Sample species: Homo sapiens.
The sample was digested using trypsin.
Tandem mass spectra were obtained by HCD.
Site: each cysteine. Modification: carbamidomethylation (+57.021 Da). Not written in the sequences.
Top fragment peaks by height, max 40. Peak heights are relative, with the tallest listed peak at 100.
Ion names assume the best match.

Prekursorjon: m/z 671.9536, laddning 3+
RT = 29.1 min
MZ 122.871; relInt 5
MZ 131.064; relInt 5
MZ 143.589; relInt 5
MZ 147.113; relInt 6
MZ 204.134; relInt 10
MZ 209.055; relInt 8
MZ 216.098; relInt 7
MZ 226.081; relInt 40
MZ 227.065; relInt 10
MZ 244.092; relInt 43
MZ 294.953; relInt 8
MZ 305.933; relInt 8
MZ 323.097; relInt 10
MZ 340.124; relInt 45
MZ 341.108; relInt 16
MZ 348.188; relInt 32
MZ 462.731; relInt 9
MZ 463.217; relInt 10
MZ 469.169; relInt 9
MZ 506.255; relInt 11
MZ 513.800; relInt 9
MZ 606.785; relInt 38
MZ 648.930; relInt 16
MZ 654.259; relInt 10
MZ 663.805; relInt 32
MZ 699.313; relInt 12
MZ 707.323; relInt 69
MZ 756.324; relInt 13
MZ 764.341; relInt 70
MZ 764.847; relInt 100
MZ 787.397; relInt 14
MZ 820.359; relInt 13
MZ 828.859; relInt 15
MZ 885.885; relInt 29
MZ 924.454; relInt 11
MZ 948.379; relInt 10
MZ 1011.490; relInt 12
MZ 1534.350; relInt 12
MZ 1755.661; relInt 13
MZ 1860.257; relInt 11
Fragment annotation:
| m/z | ion |
|---|---|
| 147.113 | y1 +K |
| 204.134 | y2 +G |
| 348.188 | y4 +GS |
| 463.217 | y5 +N(deam) |
| 787.397 | y8 +NPL |
| 924.454 | y9 +H |
| 462.731 | y9++ |
| 1011.490 | y10 +S |
| 506.255 | y10++ |
| 606.785 | y12++ +SN |
| 663.805 | y13++ +N |
| 707.323 | y14++ +S |
| 764.341 | y15++ +N |
| 828.859 | y16++ +E |
| 885.885 | y17++ +N |
| 244.092 | b2 +EN |
| 820.359 | y16-NH3++ |
| 226.081 | b2-H2O |
| 227.065 | b2-NH3 |
| 340.124 | b3-H2O |
| 341.108 | b3-NH3 |
| 469.169 | b4-H2O |
| 216.098 | a2 |
| 764.847 | y15++ iso1 |
First choice: ENNENSNSNSHNPLN(deam)GSGK
Conf.: confident, 98%
Also possible: -
Chemical formula: C77H120N28O36 | Calculated monoisotopic mass: 2012.8420 Da | Backbone bonds with an ion: 13 of 18 | Observed mass: 2012.839 Da